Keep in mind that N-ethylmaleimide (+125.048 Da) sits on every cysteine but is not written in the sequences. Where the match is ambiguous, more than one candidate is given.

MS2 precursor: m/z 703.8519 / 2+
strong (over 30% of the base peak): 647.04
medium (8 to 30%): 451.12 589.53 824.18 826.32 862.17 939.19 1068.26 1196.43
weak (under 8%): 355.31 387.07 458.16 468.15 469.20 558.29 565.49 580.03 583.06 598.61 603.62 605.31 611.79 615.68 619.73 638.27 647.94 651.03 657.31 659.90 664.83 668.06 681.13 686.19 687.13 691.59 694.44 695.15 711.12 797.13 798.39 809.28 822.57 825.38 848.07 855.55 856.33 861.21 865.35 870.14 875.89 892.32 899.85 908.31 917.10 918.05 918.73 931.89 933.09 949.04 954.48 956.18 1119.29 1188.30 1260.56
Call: IPQEDLMEYLR
Match confidence: 99%
Calculated mass: 1405.6912 Da
Mass error: -1.4 ppm
Matched intensity: 59%
Bond coverage: 9 of 10
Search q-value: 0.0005
Peaks accounted for: y10++ at 647.04 | y9-H2O++ at 589.53 | y8 at 1068.26 | y6 at 824.18 | y7 or b8-NH3 at 939.19 | y9 at 1196.43 | y3 at 451.12 | y5 at 711.12 | b5 at 583.06 | y4 at 580.03 | y9++ at 598.61 | b8 at 956.18 | b4 at 468.15 | b9 at 1119.29

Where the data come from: Enzyme used for proteolysis: trypsin. The mass spectrometer used was Orbitrap Fusion Lumos, with CID as the fragmentation method. Fragments were measured at unit resolution, so match them within 0.5 m/z.